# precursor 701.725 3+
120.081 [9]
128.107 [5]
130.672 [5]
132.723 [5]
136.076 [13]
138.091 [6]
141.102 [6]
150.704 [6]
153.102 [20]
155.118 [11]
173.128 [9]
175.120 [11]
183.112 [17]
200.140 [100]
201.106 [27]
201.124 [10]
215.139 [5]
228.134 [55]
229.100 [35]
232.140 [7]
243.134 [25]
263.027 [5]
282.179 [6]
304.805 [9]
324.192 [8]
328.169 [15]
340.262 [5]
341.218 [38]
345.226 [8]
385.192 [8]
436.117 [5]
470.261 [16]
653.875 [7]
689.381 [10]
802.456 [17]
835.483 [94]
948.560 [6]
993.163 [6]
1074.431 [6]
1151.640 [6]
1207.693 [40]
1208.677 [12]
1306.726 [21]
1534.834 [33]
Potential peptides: {"NLIEVPMVGTTIPHE(me)IIGR": 0.85}
PTMs: methylation on E15 | Chemical formula: C94H159N25O27S | Theoretical neutral mass: 2102.1558 Da | Intensity explained: 73% | Cleavages seen: 11 of 18 | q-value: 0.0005 | Measured neutral mass: 2102.153 Da | Residues whose order the peaks leave open: N1-L2, P6-M7, G9-T11, P13-I16
Assignments:
m/z 175.12: y1
m/z 200.14: a2
m/z 201.11: PM-CO internal
m/z 215.14: TI internal
m/z 228.13: b2
m/z 229.10: PM internal
m/z 232.14: y2
m/z 243.13: IE internal
m/z 324.19: b3-NH3
m/z 328.17: VPM internal
m/z 341.22: b3
m/z 345.23: y3
m/z 385.19: PMVG internal
m/z 470.26: b4
m/z 653.88: y12^2+
m/z 835.48: y7
m/z 948.56: y8
m/z 1207.69: y11
m/z 1306.73: y12
m/z 1534.83: y14

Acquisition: The sample originates from Bacillus subtilis subsp. subtilis str. 168. Experimental condition: strain: 168. Proteins were subjected to digestion with trypsin. Acquisition instrument: Q Exactive.